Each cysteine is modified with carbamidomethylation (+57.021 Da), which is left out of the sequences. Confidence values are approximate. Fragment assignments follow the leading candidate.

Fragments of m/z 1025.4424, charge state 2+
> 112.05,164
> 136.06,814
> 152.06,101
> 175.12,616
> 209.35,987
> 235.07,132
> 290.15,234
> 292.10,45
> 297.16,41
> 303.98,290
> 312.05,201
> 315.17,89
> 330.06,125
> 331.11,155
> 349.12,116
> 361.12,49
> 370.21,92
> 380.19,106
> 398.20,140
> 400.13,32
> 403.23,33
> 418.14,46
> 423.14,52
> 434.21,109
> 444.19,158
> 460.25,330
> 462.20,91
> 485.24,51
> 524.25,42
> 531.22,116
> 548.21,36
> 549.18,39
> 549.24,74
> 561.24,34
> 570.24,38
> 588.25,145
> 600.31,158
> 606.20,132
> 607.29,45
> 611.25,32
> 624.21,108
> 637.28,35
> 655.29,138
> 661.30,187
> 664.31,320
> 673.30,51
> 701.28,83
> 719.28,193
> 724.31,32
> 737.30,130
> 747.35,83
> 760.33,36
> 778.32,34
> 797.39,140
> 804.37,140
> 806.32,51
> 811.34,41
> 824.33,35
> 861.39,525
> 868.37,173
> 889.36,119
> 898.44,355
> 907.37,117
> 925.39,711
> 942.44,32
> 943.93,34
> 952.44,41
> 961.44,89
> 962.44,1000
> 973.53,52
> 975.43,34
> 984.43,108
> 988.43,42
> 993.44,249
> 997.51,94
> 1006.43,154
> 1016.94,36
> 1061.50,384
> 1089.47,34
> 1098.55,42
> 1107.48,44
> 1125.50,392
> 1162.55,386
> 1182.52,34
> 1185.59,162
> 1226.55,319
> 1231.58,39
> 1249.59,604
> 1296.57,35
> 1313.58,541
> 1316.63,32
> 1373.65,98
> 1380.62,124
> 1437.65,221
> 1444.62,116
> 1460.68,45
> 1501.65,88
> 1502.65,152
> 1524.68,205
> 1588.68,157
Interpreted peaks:
y(1) 175.12
y(2) 290.15
y(3) 403.23
y(4) 460.25
y(7) 811.34
y(8) 868.37
y(12) 1226.55
y(13) 1313.58
y(14) 1444.62
y(15) 1501.65
y(16) 1588.68
b(4) 315.17
b(5) 462.20
b(6) 549.24
b(8) 737.30
b(9) 824.33
b(12) 1125.50
b(13) 1182.52
b(4)-H2O 297.16
b(5)-CH4SO 398.20
b(5)-H2O 444.19
b(6)-CH4SO 485.24
b(6)-H2O 531.22
b(7)-H2O 588.25
b(8)-CH4SO 673.30
b(8)-H2O 719.28
b(9)-CH4SO 760.33
b(9)-H2O 806.32
b(10)-H2O 907.37
b(11)-H2O 1006.43
b(12)-H2O 1107.48
a(5) 434.21
p-CH4SO^2+ 993.44
p-NH3^2+ 1016.94
int(GSM(ox)) 292.10
int(GGSM(ox)) 349.12
int(M(ox)SGM) 423.14
y(15) iso1 1502.65
First choice: LGGSM(ox)SGMSTVTGGM(diox)GMGLDR
Estimated confidence: tentative
Lower-ranked matches: LGGSM(ox)SGMSTVTGGMGM(diox)GLDR (tentative)
Same sequence; the site is what is uncertain.
Source protein: Isoform 3 of Myelin expression factor 2 (Myef2, Q8C854-1) | Neutral mass: 2048.870 Da

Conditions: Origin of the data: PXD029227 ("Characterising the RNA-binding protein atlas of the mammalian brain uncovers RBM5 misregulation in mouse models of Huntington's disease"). Taxon: Mus musculus. Experimental condition: material: brain hemisphere dissociated cells; genotype: wild type (R6/2 littermate); treatment: UV cross-linked (254 nm); extract: oligo(dT) pull-down of RNA-bound peptides; method: Q Exactive HF, C18 nanoLC, DDA. Digestion was done with trypsin. The data were collected using HCD fragmentation.